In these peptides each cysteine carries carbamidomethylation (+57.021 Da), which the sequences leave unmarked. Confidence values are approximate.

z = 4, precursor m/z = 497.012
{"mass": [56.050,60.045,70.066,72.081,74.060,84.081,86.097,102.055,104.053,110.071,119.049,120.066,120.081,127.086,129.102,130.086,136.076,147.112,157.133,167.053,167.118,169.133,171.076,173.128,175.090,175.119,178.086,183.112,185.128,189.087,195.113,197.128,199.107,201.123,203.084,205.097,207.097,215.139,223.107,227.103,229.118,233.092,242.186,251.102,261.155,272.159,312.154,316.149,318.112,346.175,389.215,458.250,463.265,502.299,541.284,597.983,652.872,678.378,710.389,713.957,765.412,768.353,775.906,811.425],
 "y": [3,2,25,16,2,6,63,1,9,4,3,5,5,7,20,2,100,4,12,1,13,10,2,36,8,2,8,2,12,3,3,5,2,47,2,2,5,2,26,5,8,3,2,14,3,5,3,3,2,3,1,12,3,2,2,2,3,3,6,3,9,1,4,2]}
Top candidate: YSLAMDAIDRLPHLQNK - almost certain, 99%
PTMs: none
Calculated mass: 1984.0200 Da
Share of listed intensity explained: 76%
Cleavages seen: 9 of 16
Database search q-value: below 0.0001
Protein's organism: Cryptococcus neoformans
Stretches of unproven order: Y1-S2, A7-H13
Identified fragments:
imm. S	60.045
imm. P	70.066
y1^2	74.060
imm. K-NH3	84.081
imm. L/I	86.097
imm. M	104.053
imm. H	110.071
y1-H2O	129.102
y1-NH3	130.086
imm. Y	136.076
y1	147.112
internal LA-CO	157.133
internal SL-CO	173.128
internal AM-CO	175.090
internal SL-H2O	183.112
internal LA	185.128
y3^2	195.113
internal SL	201.123
internal AM	203.084
a2	223.107
internal ID	229.118
b2-H2O	233.092
b2	251.102
y2	261.155
internal SLA	272.159
internal AMD	318.112
b3-H2O	346.175
y3	389.215
y4	502.299
y14^3	541.284
y11^2	652.872
y12^2	710.389
y13^2	775.906
y14^2	811.425

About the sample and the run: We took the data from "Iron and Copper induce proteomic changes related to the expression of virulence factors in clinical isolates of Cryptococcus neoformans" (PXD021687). Sample organism: Cryptococcus neoformans VNI. The sample was digested using trypsin. The data come from Q Exactive HF.